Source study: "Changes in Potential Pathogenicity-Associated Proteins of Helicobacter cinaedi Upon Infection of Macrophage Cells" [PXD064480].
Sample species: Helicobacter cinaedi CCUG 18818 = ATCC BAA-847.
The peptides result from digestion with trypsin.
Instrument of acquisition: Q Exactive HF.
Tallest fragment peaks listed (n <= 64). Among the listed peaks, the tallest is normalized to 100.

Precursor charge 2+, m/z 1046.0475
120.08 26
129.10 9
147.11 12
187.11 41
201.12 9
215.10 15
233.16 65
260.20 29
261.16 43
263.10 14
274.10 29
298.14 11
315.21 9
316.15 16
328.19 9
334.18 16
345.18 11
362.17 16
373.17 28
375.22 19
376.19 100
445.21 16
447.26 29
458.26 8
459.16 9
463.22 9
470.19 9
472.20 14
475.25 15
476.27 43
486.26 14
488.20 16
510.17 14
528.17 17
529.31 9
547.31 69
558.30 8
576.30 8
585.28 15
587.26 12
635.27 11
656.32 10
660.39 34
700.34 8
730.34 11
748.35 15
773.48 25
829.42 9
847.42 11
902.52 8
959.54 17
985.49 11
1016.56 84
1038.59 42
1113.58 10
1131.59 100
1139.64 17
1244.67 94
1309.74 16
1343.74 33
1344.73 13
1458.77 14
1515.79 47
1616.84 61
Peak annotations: {"y1 +K": 147.11, "y2 +L": 260.20, "y4 +TD": 476.27, "y5 +A": 547.31, "y6 +L": 660.39, "y7 +L": 773.48, "y8 +E": 902.52, "y9 +G": 959.54, "y10 +G": 1016.56, "y11 +D": 1131.59, "y12 +I": 1244.67, "y13 +V": 1343.74, "y14 +D": 1458.77, "y15 +G": 1515.79, "y16 +T": 1616.84, "b2 +IF": 261.16, "b3 +N(+0.98)": 376.19, "b4 +V": 475.25, "b5 +T": 576.30, "b7 +GD": 748.35, "b8 +V": 847.42, "y1-18": 129.10, "y4-18": 458.26, "y11-18": 1113.58, "b5-18": 558.30, "b7-18": 730.34, "b8-18": 829.42, "a2": 233.16, "a4": 447.26, "int(N(+0.98)V-28)": 187.11, "int(VT)": 201.12, "int(N(+0.98)V)": 215.10, "int(FN(+0.98))": 263.10, "int(TGD)": 274.10, "int(N(+0.98)VT-18)": 298.14, "int(N(+0.98)VT)": 316.15, "int(DVI)": 328.19, "int(FN(+0.98)V)": 362.17, "int(N(+0.98)VTG)": 373.17, "int(FN(+0.98)VT)": 463.22, "immonium F": 120.08}
Potential peptides:
- IFN(+0.98)VTGDVIDGGELLATDLK: 0.99
PTMs: deamidation on N3; Cleavages seen: 17 of 19; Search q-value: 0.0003; Taxon: Helicobacter cinaedi; Order taken from the database: I1-F2, T17-D18